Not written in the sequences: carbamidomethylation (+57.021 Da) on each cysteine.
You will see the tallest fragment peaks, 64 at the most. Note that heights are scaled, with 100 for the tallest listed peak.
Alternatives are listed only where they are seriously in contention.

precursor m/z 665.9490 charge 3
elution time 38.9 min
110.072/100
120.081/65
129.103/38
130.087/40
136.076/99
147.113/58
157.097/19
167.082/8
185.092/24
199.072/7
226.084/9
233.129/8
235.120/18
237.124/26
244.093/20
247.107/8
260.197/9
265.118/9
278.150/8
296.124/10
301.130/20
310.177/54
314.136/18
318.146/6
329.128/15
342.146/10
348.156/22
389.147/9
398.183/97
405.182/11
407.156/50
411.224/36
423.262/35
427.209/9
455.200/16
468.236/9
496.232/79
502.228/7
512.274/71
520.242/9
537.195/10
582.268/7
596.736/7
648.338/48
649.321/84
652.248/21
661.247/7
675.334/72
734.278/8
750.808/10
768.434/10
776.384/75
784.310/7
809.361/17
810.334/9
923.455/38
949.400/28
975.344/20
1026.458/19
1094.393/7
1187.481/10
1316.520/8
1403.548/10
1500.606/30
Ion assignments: 110.072 imm. H, 136.076 imm. Y, 398.183 internal YHP, 776.384 y6, 675.334 y5, 512.274 y4, 120.081 imm. F, 147.113 y1, 310.177 y2, 130.087 y1-NH3, 129.103 y1-H2O, 923.455 y7, 411.224 y3, 237.124 internal TY-CO, 185.092 internal PS, 652.248 b10-H2O++, 301.130 internal YH, 157.097 internal PS-CO, 314.136 internal PSE, 235.120 internal HP, 537.195 b8++, 296.124 internal PSE-H2O, 265.118 internal TY, 167.082 internal PS-H2O, 247.107 internal TY-H2O, 784.310 b12-H2O++, 661.247 b10++
Sequences that fit:
1. [Acetyl]-PYHPSECCFTYTTYK	0.99
Modifications: acetylation on the N-terminus; Calculated monoisotopic mass: 1994.8179 Da; Precursor mass error: +3.6 ppm; Bonds covered: 7 of 14; Protein: C-C motif chemokine 14 (CCL14, Q16627); Location: 29-43; Order not shown by the fragments: P1-C8

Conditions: The sample was obtained from Homo sapiens. MS/MS fragmentation: HCD.